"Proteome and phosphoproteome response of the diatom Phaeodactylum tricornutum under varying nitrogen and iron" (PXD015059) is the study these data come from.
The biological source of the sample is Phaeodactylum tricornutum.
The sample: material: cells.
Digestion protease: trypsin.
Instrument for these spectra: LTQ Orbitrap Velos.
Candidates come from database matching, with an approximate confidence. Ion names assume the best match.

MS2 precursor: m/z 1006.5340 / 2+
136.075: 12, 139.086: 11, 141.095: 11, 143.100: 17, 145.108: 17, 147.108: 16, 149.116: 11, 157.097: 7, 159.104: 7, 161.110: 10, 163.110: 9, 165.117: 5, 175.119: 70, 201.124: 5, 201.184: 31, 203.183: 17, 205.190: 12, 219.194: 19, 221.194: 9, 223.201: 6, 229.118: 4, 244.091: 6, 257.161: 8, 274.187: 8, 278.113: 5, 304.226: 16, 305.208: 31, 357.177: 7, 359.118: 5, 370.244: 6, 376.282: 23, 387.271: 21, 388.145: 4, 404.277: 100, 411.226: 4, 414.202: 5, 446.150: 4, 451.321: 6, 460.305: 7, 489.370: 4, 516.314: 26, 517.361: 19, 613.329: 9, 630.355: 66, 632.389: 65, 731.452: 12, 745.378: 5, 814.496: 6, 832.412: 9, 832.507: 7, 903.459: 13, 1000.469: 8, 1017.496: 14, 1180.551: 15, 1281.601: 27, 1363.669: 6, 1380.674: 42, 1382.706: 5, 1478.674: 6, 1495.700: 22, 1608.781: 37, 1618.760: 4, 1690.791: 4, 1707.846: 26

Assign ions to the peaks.
175.119 -> y1 +R; 274.187 -> y2 +V; 387.271 -> y3 +L; 516.314 -> y4 +E; 630.355 -> y5 +N; 745.378 -> y6 +N(deam); 832.412 -> y7 +S; 903.459 -> y8 +A; 1017.496 -> y9 +N; 1180.551 -> y10 +Y; 1281.601 -> y11 +T; 1380.674 -> y12 +V; 1495.700 -> y13 +D; 1608.781 -> y14 +L; 404.277 -> b1 +(itraq8)-V; 517.361 -> b2 +L; 632.389 -> b3 +D; 731.452 -> b4 +V; 832.507 -> b5 +T; 1382.706 -> b10; 257.161 -> y2-NH3; 370.244 -> y3-NH3; 613.329 -> y5-NH3; 1000.469 -> y9-NH3; 1478.674 -> y13-NH3; 814.496 -> b5-H2O; 376.282 -> a1; 489.370 -> a2; 201.124 -> int(VT); 229.118 -> int(LD); 244.091 -> int(NE); 278.113 -> int(YN); 357.177 -> int(NEL); 359.118 -> int(N(deam)NE); 388.145 -> int(NASN(deam)); 446.150 -> int(SN(deam)NE); 136.075 -> imm Y

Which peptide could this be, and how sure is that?
(itraq8)-VLDVTYNASN(deam)NELVR
ID confidence: 99%

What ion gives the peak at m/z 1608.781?
The peak at m/z 1608.781 comes from y14, that is, the last 14 residues (LDVTYNASNNELVR), charge 1+.

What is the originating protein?
40S ribosomal protein S8 (PTTT1_LOCUS1845, A0A8J9SD94), residues 78 to 92.

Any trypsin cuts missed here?
Missed cleavages: none.

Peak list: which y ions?
y1, y2, y3, y4, y5, y6, y7, y8, y9, y10, y11, y12, y13 and y14.